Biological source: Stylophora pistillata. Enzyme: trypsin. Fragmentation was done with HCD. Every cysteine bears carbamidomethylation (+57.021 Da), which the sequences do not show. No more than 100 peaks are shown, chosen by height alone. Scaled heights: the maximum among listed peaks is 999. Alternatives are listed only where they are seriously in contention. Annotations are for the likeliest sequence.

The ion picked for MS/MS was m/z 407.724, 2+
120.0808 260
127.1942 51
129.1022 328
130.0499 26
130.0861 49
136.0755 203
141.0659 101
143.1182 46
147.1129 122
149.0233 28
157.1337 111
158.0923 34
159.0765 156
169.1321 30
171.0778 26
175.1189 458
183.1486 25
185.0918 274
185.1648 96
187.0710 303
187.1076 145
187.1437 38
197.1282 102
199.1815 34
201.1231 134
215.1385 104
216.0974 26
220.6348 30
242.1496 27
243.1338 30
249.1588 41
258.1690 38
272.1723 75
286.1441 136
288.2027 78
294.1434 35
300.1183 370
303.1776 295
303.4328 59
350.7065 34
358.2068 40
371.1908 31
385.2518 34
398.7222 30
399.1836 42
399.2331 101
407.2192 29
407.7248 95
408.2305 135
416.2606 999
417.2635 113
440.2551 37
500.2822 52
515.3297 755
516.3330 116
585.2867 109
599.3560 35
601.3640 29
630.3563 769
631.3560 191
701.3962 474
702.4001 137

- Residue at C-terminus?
  R = arginine.

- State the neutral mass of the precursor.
  813.433 Da, calculated as (m/z − 1.00728) × 2.

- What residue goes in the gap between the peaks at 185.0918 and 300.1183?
  It works out to 115.0265, which fits aspartate (D) (residue mass 115.0269).

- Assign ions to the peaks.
  158.0923 y1-NH3
159.0765 internal-AD-CO
175.1189 y1
185.0918 b2
187.0710 internal-AD
242.1496 internal-LQ
258.1690 y4++
300.1183 b3
303.1776 y2
371.1908 a4
398.7222 p-H2O++
399.1836 b4
399.2331 y3-NH3
407.7248 p++
416.2606 y3
417.2635 y3 isotope
515.3297 y4
516.3330 y4 isotope
630.3563 y5
631.3560 y5 isotope
701.3962 y6
702.4001 y6 isotope

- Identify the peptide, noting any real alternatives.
  (+42.01)-AADVLQR (prob. 99%)

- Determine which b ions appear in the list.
  b2, b3 and b4.

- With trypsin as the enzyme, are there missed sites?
  Zero missed sites.

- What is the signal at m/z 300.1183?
  m/z 300.1183: b3, the first 3 residues (AAD), charge 1+.

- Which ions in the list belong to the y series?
  y1, y2, y3, y4, y5 and y6.